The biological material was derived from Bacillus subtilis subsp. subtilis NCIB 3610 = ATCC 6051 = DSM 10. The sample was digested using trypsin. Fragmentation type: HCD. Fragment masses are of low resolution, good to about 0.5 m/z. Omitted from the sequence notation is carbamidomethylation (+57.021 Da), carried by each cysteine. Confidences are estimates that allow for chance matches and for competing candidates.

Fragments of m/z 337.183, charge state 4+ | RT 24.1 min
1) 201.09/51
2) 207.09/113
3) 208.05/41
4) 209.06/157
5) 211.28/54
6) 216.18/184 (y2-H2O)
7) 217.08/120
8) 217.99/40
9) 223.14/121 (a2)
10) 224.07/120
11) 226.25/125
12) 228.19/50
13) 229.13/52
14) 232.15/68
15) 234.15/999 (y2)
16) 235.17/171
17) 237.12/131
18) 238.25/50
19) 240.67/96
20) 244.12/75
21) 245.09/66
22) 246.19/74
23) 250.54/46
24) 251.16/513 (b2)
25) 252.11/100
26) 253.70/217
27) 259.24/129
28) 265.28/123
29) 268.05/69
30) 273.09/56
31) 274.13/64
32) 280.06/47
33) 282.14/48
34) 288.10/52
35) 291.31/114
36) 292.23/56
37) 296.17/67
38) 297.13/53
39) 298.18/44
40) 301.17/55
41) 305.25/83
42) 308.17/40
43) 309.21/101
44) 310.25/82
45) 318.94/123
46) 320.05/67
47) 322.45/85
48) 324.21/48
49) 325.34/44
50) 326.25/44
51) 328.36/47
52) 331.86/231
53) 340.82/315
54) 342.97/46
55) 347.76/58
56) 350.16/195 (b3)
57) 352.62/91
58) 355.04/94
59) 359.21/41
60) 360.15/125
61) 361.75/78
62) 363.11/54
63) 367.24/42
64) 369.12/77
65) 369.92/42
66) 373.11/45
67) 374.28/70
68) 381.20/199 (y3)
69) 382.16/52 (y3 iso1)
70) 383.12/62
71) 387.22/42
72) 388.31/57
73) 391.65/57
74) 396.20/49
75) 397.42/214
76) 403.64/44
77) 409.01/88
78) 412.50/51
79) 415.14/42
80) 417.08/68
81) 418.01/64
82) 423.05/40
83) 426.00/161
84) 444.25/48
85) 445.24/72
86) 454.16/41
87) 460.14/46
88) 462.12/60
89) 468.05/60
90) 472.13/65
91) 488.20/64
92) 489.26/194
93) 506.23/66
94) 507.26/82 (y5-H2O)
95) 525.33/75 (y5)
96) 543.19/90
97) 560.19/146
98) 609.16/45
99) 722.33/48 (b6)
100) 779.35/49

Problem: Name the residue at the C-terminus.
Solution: That is lysine (K).

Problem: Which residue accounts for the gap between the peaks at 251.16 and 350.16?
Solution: Gap of 99.00 observed, consistent with residue mass 99.07 for valine (V).

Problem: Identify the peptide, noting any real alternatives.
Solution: IHVKDEVGSFSK
Probability correct: 99%

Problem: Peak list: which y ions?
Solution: y2, y3 and y5.

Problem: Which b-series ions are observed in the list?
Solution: b2, b3 and b6.

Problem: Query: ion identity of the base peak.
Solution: What appears at m/z 234.15 is y2, namely the last 2 residues (SK), charge 1+.